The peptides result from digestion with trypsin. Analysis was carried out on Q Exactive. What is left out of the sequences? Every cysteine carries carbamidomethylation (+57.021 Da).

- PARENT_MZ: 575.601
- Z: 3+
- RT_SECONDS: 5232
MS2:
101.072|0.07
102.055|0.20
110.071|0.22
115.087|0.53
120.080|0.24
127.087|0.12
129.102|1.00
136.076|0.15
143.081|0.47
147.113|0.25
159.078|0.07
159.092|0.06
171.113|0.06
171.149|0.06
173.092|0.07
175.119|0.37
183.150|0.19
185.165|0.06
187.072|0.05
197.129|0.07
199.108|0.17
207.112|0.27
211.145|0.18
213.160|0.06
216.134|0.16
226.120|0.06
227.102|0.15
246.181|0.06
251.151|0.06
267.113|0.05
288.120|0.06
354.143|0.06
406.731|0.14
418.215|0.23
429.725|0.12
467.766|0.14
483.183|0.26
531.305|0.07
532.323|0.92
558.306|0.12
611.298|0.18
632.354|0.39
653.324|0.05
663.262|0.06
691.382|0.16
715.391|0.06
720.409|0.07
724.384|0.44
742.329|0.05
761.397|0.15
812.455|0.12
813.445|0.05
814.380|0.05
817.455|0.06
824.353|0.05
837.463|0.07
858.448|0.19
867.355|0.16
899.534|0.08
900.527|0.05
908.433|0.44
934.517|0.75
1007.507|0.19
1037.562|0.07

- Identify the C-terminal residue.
  Arginine [R].

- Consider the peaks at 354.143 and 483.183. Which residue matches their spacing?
  The residue matching the gap of 129.040 is glutamate (E), residue mass 129.043.

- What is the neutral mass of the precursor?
  Taking the proton mass 1.00728 off the m/z and then multiplying by 3 gives 1723.781 Da.

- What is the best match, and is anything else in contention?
  DTHEPTGEPETLWGR
Estimated confidence: firm
Other possibilities: -

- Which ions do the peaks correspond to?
  imm(E)	102.055
imm(H)	110.071
imm(W)	159.092
y1	175.119
internal TGE	288.120
b3	354.143
y3	418.215
y7++	429.725
b4	483.183
y4	531.305
y5	632.354
b6-H2O	663.262
y6	761.397
y7	858.448
b8	867.355

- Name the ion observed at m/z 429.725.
  Assignment for m/z 429.725: y7++, i.e. the last 7 residues (PETLWGR), charge 2+.

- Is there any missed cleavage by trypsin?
  No, none.